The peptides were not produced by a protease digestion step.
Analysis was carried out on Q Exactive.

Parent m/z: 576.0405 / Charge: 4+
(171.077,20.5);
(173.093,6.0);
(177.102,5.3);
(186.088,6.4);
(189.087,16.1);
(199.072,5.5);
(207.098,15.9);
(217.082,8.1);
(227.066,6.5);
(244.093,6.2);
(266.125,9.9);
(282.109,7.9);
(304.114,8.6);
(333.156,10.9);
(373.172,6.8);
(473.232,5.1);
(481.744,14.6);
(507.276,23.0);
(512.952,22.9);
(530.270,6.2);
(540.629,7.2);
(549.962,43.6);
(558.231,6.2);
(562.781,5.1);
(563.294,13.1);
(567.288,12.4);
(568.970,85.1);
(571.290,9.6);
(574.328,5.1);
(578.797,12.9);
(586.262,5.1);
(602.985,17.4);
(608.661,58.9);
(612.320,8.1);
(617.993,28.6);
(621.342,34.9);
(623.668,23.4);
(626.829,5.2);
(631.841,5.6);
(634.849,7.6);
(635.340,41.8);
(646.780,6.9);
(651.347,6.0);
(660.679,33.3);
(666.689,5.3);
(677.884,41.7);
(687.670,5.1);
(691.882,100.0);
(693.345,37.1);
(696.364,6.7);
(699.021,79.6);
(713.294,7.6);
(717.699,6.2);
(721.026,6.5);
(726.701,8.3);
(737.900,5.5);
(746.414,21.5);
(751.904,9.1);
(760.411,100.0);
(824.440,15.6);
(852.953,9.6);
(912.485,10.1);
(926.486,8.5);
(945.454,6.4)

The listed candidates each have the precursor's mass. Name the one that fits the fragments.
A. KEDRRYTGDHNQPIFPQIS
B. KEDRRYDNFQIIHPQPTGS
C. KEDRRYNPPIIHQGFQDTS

Result: C, KEDRRYNPPIIHQGFQDTS.

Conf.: 99%
Identified fragments: int. QG at 186.09 | y2-H2O at 189.09 | int. DT-H2O at 199.07 | y2 at 207.10 | int. DT at 217.08 | int. QD at 244.09 | int. HQ at 266.13 | y3-H2O at 304.11 | int. QGF at 333.16 | b3 at 373.17 | b7-NH3^2 at 473.23 | b7^2 at 481.74 | b12^3 at 507.28 | b8^2 at 530.27 | b13^3 at 549.96 | b14^3 at 568.97 | b9^2 at 578.80 | b15^3 at 617.99 | b10-NH3^2 at 626.83 | b10^2 at 635.34 | b16^3 at 660.68 | b11^2 at 691.88 | b17^3 at 699.02 | b12-NH3^2 at 751.90 | b12^2 at 760.41 | b13^2 at 824.44 | b14^2 at 852.95 | b15^2 at 926.49 | b7-NH3 at 945.45